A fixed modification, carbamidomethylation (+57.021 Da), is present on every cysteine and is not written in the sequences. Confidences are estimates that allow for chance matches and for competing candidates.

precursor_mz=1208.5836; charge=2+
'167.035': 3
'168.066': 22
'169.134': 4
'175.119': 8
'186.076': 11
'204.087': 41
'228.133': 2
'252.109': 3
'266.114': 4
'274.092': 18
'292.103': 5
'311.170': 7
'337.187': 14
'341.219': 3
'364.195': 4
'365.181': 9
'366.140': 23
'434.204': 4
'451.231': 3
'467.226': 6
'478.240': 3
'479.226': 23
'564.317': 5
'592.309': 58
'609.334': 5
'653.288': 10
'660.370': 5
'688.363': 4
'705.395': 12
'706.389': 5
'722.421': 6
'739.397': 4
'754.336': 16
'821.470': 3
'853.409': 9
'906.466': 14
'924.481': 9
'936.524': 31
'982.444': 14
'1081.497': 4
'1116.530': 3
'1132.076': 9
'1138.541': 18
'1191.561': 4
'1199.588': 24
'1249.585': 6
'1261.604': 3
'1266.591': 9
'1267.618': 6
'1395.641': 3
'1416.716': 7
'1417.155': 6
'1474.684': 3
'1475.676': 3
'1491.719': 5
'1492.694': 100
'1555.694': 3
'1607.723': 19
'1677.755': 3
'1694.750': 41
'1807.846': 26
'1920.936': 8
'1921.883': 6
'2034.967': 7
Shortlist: {"QGPVNLLSDPEQGVEVTGQ(+0.98)YER": "high, 98%"}
Elemental formula: C103H162N28O39 | Precursor mass error: -1.1 ppm | Bonds covered: 15 of 21 | Neutral mass: 2415.153 Da
Annotation:
* 175.119 = y1
* 228.133 = internal NL
* 266.114 = b3-17
* 311.170 = internal PVN
* 341.219 = internal NLL
* 364.195 = b4-18
* 365.181 = b4-17
* 467.226 = y3
* 478.240 = b5-18
* 479.226 = b5-17
* 592.309 = b6-17
* 609.334 = b6
* 653.288 = y5
* 705.395 = b7-17
* 722.421 = b7
* 754.336 = y6
* 853.409 = y7
* 906.466 = b9-18
* 924.481 = b9
* 982.444 = y8
* 1138.541 = y10
* 1199.588 = precursor-18(2+)
* 1249.585 = y11-17
* 1261.604 = b12-17
* 1266.591 = y11
* 1395.641 = y12
* 1416.716 = b14-18
* 1474.684 = y13-18
* 1475.676 = y13-17
* 1492.694 = y13
* 1607.723 = y14
* 1694.750 = y15
* 1807.846 = y16
* 1920.936 = y17
* 2034.967 = y18

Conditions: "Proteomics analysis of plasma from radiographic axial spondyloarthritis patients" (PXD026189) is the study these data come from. The sample originates from Homo sapiens. The proteins underwent trypsin digestion. Acquisition was done on Q Exactive HF.